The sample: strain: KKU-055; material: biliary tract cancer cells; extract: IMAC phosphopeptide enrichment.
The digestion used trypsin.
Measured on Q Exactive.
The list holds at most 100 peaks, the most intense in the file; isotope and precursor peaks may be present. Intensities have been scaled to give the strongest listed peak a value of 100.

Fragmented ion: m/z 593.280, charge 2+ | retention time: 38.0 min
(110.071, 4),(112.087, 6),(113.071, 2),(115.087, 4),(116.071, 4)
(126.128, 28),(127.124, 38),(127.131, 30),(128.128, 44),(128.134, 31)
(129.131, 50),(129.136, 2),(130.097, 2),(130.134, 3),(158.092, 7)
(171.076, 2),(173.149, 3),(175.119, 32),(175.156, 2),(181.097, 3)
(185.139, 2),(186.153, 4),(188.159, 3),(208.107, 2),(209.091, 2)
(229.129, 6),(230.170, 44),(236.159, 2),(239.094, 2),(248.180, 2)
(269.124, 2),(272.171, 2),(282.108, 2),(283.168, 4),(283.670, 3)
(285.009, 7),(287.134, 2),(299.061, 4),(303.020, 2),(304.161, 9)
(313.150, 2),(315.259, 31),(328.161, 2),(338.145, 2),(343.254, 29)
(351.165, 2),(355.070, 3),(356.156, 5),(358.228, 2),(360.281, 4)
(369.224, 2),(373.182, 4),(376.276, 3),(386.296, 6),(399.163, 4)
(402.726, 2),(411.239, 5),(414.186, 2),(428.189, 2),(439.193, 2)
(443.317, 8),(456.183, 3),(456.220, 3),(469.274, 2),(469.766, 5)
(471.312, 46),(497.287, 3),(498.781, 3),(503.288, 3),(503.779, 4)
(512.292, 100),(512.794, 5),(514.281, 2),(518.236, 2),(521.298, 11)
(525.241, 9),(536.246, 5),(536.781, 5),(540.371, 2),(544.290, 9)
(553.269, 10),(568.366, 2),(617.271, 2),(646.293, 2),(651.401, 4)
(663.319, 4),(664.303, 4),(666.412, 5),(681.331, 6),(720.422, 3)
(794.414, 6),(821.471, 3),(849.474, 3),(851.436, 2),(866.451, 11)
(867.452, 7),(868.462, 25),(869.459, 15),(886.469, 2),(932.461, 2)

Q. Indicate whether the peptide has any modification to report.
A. Yes. Mods: a TMT 6/10/11-plex tag on the N-terminus, oxidation on M4 and phosphorylation on S5.

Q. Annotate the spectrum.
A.
  175.119 y1
  304.161 y2
  343.254 b1
  471.312 b2
  568.366 b3
  158.092 y1-NH3
  287.134 y2-NH3
  373.182 y3-H3PO4
  617.271 y5-H3PO4
  651.401 b4-CH4SO
  315.259 a1
  443.317 a2
  540.371 a3
  544.290 prec-H3PO4^2
  112.087 imm(R-NH3)
  230.170 intact tag
  126.128 reporter
  127.124 reporter
  127.131 reporter
  128.128 reporter
  128.134 reporter
  129.131 reporter
  129.136 reporter
  130.134 reporter

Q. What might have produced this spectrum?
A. [+229.1629]-IQPM[+15.9949]S[+79.9663]ER - high, 99%